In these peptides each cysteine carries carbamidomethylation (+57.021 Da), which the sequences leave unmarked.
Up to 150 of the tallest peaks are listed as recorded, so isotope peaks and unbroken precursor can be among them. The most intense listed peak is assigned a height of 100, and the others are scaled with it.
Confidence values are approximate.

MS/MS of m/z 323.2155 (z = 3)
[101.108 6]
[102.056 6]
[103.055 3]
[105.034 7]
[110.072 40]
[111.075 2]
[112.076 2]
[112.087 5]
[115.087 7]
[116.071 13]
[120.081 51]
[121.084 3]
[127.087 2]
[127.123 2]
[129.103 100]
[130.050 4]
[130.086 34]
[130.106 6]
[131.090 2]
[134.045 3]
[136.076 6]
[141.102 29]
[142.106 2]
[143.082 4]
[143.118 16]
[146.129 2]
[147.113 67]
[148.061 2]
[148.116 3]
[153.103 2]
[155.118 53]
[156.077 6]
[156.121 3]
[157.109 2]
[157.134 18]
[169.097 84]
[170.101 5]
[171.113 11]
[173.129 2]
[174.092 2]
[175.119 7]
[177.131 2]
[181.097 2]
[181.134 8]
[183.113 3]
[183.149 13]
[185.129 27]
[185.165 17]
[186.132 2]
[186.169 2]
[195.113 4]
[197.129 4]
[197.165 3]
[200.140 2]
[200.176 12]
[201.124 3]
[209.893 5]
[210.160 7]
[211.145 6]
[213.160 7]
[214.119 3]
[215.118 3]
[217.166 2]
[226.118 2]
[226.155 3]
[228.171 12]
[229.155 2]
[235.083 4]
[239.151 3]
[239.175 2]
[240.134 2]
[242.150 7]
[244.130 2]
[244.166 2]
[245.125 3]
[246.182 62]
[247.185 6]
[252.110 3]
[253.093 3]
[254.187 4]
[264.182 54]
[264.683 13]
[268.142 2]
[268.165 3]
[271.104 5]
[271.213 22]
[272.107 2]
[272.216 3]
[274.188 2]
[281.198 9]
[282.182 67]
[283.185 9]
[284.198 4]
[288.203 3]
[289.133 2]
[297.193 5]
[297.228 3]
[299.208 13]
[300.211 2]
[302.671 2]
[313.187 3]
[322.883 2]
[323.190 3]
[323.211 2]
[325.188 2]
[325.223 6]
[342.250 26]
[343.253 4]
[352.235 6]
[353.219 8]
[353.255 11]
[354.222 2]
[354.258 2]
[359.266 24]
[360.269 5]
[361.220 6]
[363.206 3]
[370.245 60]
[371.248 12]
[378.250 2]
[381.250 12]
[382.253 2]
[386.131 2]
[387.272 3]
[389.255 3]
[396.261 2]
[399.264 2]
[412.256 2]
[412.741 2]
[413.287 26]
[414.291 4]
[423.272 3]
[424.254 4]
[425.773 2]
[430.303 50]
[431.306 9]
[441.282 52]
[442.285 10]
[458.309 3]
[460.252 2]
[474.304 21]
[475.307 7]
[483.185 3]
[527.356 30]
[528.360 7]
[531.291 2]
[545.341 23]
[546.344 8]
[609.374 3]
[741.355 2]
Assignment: KVAAAPAIVK, 0.99
Theoretical neutral mass: 966.6226 Da
Error: +2.1 ppm
Matched intensity: 71%
Bond coverage: 8 of 9
Neutral mass: 966.625 Da
Residues the ladder does not order: K1-V2
Fragment ions: a1 101.108, int. AA-CO 115.087, y1-H2O 129.103, y1-NH3 130.086, y1-H2O isotope 130.106, y1-NH3 isotope 131.090, b3-H2O++ 141.102, int. AA 143.082, int. VA-CO 143.118, y1 147.113, y1 isotope 148.116, int. AI-CO 157.134, int. AP 169.097, int. AP isotope 170.101, int. VA 171.113, int. AI 185.129, int. IV-CO 185.165, int. AI isotope 186.132, int. IV-CO isotope 186.169, a2 200.176, b2-H2O 210.160, b2-NH3 211.145, int. IV 213.160, int. AAA 214.119, b2 228.171, y2-NH3 229.155, int. AAP 240.134, int. VAA 242.150, y2 246.182, y2 isotope 247.185, y5++ 264.182, y5++ isotope 264.683, a3 271.213, a3 isotope 272.216, b3-H2O 281.198, b3-NH3 282.182, b3-NH3 isotope 283.185, int. AIV 284.198, b3 299.208, b3 isotope 300.211, int. VAAA 313.187, a4 342.250, a4 isotope 343.253, b4-H2O 352.235, b4-NH3 353.219, b4-NH3 isotope 354.222, y3 359.266, y3 isotope 360.269, b4 370.245, b4 isotope 371.248, int. PAIV 381.250, int. PAIV isotope 382.253, a5 413.287, a5 isotope 414.291, b5-H2O 423.272, b5-NH3 424.254, y4 430.303, y4 isotope 431.306, b5 441.282, b5 isotope 442.285, y5 527.356, y5 isotope 528.360, b7 609.374

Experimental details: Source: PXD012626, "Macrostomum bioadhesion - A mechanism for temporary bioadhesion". Origin (species): Macrostomum lignano. Conditions of this sample: strain: DV1; material: tail tissue; extract: deglycosylated. Peptides were produced with Lys-N as the protease. Precursors were fragmented using HCD; instrument: Q Exactive.